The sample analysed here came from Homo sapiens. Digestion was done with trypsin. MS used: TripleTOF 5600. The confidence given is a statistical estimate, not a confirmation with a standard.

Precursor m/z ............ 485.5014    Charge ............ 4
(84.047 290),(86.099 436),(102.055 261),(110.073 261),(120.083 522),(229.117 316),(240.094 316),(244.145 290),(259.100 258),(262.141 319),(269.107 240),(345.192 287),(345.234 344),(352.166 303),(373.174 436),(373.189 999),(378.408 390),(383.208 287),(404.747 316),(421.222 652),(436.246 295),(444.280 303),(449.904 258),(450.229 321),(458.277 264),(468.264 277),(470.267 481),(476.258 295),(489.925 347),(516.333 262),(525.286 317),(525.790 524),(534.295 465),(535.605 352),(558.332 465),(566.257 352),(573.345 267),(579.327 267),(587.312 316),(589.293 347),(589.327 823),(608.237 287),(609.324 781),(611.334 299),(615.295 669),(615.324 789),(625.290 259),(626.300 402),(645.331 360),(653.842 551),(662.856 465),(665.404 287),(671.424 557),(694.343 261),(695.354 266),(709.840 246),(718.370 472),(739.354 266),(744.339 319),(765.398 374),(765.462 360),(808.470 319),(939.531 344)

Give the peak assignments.
558.332: y5, 671.424: y6 +L, 808.470: y7 +H, 404.747: y7^2+, 939.531: y8 +M, 470.267: y8^2+, 534.295: y9^2+ +Q, 662.856: y11^2+ +EQ, 244.145: b2 +RS, 373.189: b3 +E, 615.324: b5 +LE, 744.339: b6 +E, 566.257: b9^2+ +QQM, 525.790: y9-17^2+, 653.842: y11-18^2+, 718.370: y12-18^2+, 468.264: b4-18, 739.354: b12-18^2+, 345.192: a3, 86.099: imm. L/I, 102.055: imm. E, 110.073: imm. H

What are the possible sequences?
{"RSELEEQQMHLNVGLR": "99%"}

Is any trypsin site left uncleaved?
1 in total, after R1.

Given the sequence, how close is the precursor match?
By calculation the m/z is 485.5008, which means an error of +1.2 ppm.

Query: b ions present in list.
b2, b3, b5, b6 and b9.

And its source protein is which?
Cytoplasmic dynein 1 heavy chain 1 (DYNC1H1, Q14204), residues 3191 to 3206.